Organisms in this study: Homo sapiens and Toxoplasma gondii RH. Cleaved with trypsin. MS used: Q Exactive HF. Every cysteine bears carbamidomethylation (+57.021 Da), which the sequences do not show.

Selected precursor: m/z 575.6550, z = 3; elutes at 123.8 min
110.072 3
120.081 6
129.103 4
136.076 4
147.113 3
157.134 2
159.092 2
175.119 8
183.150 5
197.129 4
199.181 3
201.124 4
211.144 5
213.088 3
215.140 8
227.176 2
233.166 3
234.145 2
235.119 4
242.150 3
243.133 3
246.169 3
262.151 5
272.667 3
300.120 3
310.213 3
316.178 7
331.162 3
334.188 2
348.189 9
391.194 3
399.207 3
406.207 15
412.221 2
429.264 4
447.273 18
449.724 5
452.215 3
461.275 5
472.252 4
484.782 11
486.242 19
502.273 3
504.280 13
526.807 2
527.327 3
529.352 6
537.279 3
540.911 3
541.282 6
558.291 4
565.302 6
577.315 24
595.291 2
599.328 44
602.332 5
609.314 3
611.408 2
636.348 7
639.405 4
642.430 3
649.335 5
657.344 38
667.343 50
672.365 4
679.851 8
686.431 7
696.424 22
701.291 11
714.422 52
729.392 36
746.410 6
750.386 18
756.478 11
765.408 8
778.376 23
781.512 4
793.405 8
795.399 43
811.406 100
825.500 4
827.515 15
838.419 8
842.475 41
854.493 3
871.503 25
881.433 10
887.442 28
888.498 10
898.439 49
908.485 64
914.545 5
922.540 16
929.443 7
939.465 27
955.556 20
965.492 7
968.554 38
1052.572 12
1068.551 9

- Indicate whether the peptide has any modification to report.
  None.

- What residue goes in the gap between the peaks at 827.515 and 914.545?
  Observed 87.030, residue mass 87.032, matched to serine (S).

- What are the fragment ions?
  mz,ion
175.119,y1
399.207,y3
486.242,y4
599.328,y5
811.406,y7
406.207,y7 2+
898.439,y8
449.724,y8 2+
1068.551,y10
235.119,b2
334.188,b3
447.273,b4
272.667,b5 2+
714.422,b7
827.515,b8
914.545,b9
793.405,y7-H2O
316.178,b3-H2O
429.264,b4-H2O
639.405,b6-H2O
696.424,b7-H2O
686.431,a7
300.120,SPD internal
310.213,PVL internal
110.072,imm. H

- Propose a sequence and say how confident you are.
  HPVLPLGISPDLSSHR
How sure: almost certain

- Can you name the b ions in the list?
  b2, b3, b4, b5, b7, b8 and b9.

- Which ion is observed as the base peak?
  The signal at m/z 811.406 corresponds to y7, namely the last 7 residues (PDLSSHR), charge 1+.

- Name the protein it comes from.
  Casein kinase II subunit beta (BN1205_019920, B9PID4, Toxoplasma gondii), residues 193 to 208.

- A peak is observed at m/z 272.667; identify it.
  m/z 272.667: b5 2+, the first 5 residues (HPVLP), charge 2+.